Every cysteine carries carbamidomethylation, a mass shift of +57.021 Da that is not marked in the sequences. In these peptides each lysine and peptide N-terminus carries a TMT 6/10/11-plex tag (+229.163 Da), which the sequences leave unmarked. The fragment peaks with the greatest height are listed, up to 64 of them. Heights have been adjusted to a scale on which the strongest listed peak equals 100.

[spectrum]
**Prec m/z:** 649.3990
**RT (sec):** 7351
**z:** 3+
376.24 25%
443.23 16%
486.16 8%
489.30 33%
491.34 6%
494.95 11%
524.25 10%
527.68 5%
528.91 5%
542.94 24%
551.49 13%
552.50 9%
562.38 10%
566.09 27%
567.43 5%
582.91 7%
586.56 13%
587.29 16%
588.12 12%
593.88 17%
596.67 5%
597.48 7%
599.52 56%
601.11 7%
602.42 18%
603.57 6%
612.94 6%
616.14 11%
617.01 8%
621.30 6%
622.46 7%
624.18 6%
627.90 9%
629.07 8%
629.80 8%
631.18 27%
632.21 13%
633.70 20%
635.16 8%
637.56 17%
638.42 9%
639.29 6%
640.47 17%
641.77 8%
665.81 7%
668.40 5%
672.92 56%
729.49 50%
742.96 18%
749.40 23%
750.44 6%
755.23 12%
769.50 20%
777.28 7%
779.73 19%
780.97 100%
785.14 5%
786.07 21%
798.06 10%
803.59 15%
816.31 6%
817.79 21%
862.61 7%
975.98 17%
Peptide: RDNNELLLFILK (prob. 0.99)
Modifications: only the fixed ones | Molecular formula: C84[13C]8H154N20[15N]2O23 | Precursor error: -0.7 ppm | Bond coverage: 7 of 11 | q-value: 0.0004 | Protein match: DNA replication licensing factor MCM2 (MCM2, P49736) | Species: Homo sapiens | Measured neutral mass: 1945.175 Da | Residues the ladder does not order: D2-L6
Interpreted peaks: 780.97 y(11)++, 672.92 b(9)++, 599.52 b(8)++, 729.49 b(10)++ or b(4), 489.30 y(2), 376.24 y(1), 542.94 b(7)++, 749.40 y(4), 786.07 b(11)++, 602.42 y(3), 587.29 a(3), 486.16 b(6)++, 862.61 y(5), 750.44 y(4) M+1, 603.57 y(3) M+1

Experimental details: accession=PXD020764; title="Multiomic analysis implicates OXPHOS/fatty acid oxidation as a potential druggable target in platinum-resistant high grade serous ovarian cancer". The sample is from Homo sapiens. Conditions of this sample: material: cells; health: high grade serous ovarian cancer; extract: acetyl-lysine peptide enrichment (acetylome); multiplexed conditions: cell line pairs (platinum-sensitive and resistant), carboplatin 8 h, 24 h or vehicle, plus bridge channel. enzyme=trypsin. How were the spectra acquired? On Orbitrap Fusion, using CID. Fragment masses are of low resolution, good to about 0.5 m/z.